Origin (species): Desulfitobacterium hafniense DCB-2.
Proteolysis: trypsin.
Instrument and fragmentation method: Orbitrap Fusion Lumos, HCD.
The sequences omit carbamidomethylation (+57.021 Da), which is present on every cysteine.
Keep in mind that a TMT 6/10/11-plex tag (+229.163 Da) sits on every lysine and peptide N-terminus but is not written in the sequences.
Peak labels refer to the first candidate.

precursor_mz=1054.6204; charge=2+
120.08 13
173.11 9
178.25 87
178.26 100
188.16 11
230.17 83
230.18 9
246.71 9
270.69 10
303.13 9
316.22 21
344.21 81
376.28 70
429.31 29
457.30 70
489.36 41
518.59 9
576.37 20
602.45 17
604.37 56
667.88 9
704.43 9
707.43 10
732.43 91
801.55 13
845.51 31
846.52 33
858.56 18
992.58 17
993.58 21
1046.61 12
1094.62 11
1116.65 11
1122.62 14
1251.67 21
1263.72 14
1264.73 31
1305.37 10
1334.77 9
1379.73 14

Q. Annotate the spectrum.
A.
ion	m/z
y1 +K	376.28
y2 +I	489.36
y3 +I	602.45
y5 +AQ	801.55
y6 +G	858.56
y8 +EE	1116.65
y9 +F	1263.72
b1 +N	344.21
b2 +L	457.30
b3 +F	604.37
b4 +Q	732.43
b5 +I	845.51
b6 +F	992.58
a1	316.22
a2	429.31
a3	576.37
a4	704.43
imm F	120.08
whole tag	230.17
b5 isotope	846.52
b6 isotope	993.58

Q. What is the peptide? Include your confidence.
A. NLFQIFEEGAQIIK - 99%

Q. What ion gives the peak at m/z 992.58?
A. m/z 992.58 is assigned as b6, that is, the first 6 residues (NLFQIF), charge 1+.

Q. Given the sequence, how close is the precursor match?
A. m/z (calc) = 1054.6114; error = +8.5 ppm.